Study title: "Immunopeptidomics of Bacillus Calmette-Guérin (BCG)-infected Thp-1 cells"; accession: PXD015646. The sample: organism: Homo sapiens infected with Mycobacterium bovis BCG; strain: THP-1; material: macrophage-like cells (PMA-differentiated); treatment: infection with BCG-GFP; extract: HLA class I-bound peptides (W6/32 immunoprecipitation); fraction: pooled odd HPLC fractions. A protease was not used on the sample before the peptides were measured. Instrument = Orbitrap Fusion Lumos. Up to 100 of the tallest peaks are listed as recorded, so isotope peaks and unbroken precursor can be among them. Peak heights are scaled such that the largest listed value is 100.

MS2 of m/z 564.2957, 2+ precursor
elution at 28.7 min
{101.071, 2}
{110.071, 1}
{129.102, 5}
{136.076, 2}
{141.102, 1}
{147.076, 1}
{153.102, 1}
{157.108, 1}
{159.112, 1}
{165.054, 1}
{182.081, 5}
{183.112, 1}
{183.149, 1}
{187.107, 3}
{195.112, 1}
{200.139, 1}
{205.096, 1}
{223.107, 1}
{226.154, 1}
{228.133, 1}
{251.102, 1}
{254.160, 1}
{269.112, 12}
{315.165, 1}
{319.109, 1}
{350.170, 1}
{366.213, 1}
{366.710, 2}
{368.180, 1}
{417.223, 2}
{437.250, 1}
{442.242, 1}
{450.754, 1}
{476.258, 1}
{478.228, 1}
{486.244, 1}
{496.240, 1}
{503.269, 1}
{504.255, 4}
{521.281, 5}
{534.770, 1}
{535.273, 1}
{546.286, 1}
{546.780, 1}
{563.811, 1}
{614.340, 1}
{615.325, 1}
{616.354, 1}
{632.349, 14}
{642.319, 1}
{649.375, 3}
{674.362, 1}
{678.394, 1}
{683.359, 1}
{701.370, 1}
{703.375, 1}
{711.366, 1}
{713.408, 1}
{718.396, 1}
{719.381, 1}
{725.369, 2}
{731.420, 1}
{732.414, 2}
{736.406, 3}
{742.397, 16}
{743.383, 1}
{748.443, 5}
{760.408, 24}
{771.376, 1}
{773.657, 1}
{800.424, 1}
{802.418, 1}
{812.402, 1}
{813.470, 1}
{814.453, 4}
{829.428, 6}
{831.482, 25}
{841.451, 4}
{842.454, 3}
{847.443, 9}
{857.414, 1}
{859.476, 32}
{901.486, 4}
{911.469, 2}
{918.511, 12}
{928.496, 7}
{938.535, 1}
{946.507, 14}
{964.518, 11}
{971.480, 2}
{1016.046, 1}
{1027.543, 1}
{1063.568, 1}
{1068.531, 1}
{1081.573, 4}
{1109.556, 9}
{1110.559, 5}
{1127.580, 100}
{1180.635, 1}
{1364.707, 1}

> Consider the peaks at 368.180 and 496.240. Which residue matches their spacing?
A residue mass of 128.059, that of glutamine (Q), matches the observed gap of 128.060.

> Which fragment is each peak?
182.081: y1, 269.112: y2, 368.180: y3, 496.240: y4, 711.366: y6, 971.480: y8, 486.244: y8²⁺, 254.160: b2, 417.223: b3, 504.255: b4, 632.349: b5, 760.408: b6, 859.476: b7, 946.507: b8, 251.102: y2-H2O, 350.170: y3-H2O, 478.228: y4-H2O, 614.340: b5-H2O, 615.325: b5-NH3, 742.397: b6-H2O, 743.383: b6-NH3, 928.496: b8-H2O, 476.258: a4, 732.414: a6, 831.482: a7, 918.511: a8, 1127.580: parent, 315.165: internal-QVS, 703.375: internal-PYSKQV, 101.071: imm. Q, 136.076: imm. Y

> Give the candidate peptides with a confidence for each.
RPYSKQVSY - 99%

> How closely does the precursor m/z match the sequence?
Referenced to the computed m/z of 564.2958, the error is -0.2 ppm.

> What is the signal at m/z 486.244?
The signal at m/z 486.244 corresponds to y8²⁺, namely the last 8 residues (PYSKQVSY), charge 2+.

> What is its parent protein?
Disintegrin and metalloproteinase domain-containing protein 9 (ADAM9, Q13443, Homo sapiens), residues 60 to 68.